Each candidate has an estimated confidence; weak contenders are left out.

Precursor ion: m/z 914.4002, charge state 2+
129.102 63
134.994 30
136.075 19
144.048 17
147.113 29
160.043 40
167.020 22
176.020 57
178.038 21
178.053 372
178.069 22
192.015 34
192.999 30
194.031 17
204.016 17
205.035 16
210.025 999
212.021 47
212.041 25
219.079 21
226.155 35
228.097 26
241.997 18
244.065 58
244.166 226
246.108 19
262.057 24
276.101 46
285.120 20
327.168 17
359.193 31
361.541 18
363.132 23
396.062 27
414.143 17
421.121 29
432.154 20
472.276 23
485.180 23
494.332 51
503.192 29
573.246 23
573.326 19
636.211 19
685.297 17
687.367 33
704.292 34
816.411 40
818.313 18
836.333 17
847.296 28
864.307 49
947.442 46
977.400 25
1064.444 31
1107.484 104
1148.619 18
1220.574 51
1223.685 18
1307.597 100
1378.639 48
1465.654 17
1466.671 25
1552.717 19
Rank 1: SGMSSASLC[Carbamidomethyl]MENTLDPK
Estimated confidence: secure, 99%
Modifications: carbamidomethylation on C9
Chemical formula: C72H122N20O29S3
Precursor error: +0.5 ppm
Cleavages seen: 14 of 16
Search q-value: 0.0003
Source protein: Subtilisin-like protease SBT1.6 (SBT1.6, O49607)
Organism: Arabidopsis thaliana
Neutral mass: 1826.786 Da
Interpreted peaks: y1 at 147.113, y2 at 244.166, y3 at 359.193, y4 at 472.276, y5 at 573.326, y6 at 687.367, y7 at 816.411, y8 at 947.442, y9 at 1107.484, y10 at 1220.574, y11 at 1307.597, y12 at 1378.639, y13 at 1465.654, y14 at 1552.717, b3 at 276.101, b4 at 363.132, y1-H2O at 129.102, y2-H2O at 226.155, b5-H2O at 432.154, b6-H2O at 503.192, internal SSA-H2O at 228.097, internal SSA at 246.108, internal C[Carbamidomethyl]ME at 421.121

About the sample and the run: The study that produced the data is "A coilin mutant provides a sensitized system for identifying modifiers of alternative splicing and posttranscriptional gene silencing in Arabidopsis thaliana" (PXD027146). Species sampled: Arabidopsis thaliana. Protein cleavage by trypsin. MS2 spectra: HCD, acquired on Q Exactive.